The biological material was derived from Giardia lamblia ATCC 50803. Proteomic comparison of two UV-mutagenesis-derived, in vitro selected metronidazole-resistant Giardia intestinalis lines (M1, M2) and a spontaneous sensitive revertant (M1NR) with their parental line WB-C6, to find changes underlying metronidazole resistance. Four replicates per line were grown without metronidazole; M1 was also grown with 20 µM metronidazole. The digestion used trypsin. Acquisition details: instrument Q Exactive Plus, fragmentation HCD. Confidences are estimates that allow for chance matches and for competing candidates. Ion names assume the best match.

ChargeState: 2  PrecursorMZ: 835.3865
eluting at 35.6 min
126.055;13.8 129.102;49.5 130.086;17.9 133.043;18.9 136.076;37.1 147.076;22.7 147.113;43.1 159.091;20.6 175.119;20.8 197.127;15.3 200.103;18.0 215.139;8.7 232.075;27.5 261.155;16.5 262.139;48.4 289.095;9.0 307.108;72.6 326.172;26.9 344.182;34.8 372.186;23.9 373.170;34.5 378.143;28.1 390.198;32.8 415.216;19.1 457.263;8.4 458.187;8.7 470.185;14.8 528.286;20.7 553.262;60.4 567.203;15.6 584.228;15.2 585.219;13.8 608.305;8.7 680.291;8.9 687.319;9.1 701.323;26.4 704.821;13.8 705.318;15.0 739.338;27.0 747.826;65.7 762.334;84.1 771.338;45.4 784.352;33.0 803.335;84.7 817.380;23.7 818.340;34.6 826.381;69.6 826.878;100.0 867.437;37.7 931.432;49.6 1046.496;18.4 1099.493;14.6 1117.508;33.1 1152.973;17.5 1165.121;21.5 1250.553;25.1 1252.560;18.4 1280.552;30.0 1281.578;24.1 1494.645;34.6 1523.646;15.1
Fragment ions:
  147.113 y1
  262.139 y2
  390.198 y3
  553.262 y4
  739.338 y5
  867.437 y6
  528.286 b4
  803.335 b6
  931.432 b7
  1117.508 b8
  704.821 b10(2+)
  1523.646 b11
  762.334 b11(2+)
  129.102 y1-H2O
  130.086 y1-NH3
  372.186 y3-H2O
  373.170 y3-NH3
  1099.493 b8-H2O
  826.381 parent-H2O(2+)
  826.878 parent-NH3(2+)
  133.043 immonium C(cam)
  136.076 immonium Y
  159.091 immonium W
  705.318 b10(2+) M+1
Sequence: RLEEC[+57.0215]DKWYQDK
Conf.: near certain, 99%
Alternatives: none close
Modified residues: carbamidomethylation on C5
Molecular formula: C72H108N20O24S
Monoisotopic mass: 1668.7566 Da
Explained intensity: 53%
Bond coverage: 7 of 11
From protein: Ribosomal protein L13a (GL50803_0011247, A8BU75)
Measured neutral mass: 1668.758 Da